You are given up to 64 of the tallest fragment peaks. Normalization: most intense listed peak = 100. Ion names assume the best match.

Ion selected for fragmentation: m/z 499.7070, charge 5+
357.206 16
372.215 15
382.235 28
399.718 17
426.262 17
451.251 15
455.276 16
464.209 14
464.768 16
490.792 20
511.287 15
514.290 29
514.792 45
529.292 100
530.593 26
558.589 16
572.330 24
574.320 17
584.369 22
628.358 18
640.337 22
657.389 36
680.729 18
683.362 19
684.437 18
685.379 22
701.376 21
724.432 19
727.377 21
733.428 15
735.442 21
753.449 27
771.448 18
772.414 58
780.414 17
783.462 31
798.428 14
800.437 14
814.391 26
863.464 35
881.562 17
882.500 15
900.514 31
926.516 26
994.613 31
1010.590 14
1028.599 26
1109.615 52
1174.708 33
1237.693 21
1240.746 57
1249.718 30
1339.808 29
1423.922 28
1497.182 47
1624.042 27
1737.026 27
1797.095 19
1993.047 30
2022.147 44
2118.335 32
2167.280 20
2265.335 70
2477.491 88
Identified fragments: 529.292 -> y5+, 657.389 -> y6+ +K, 772.414 -> y7+ +D, 900.514 -> y8+ +K, 1028.599 -> y9+ +K, 514.792 -> y9++, 1240.746 -> y11+ +IV, 1339.808 -> y12+ +V, 680.729 -> y18+++, 2265.335 -> y20+ +PK, 514.290 -> b9++, 357.206 -> y3-H2O+, 511.287 -> y5-H2O+, 882.500 -> y8-H2O+, 1010.590 -> y9-H2O+, 2022.147 -> y18-H2O+, 1174.708 -> y21-H2O++, 1237.693 -> b11-NH3+, 372.215 -> int. KKD, 382.235 -> int. PGKV, 426.262 -> int. TPKV
First choice: KTPKVESKEKVIVKKDKPGKVE
ID confidence: very strong
Chemical formula: C112H200N30O33 | Error: +3.7 ppm | Share of listed intensity explained: 40% | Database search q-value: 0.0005 | Protein: Microtubule-associated protein 1B (Map1b, P15205) | Protein positions: 576-597 | Order taken from the database: K1-T2, P3-K4, V5-E9, I12-V13, P18-E22

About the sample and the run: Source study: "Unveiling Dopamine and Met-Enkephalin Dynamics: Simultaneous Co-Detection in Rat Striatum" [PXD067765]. Sample: Rattus norvegicus. Experimental condition: material: striatal slice releasate; extract: C18 microbead capture. These are peptides measured without any protease digest. The data come from timsTOF Pro 2.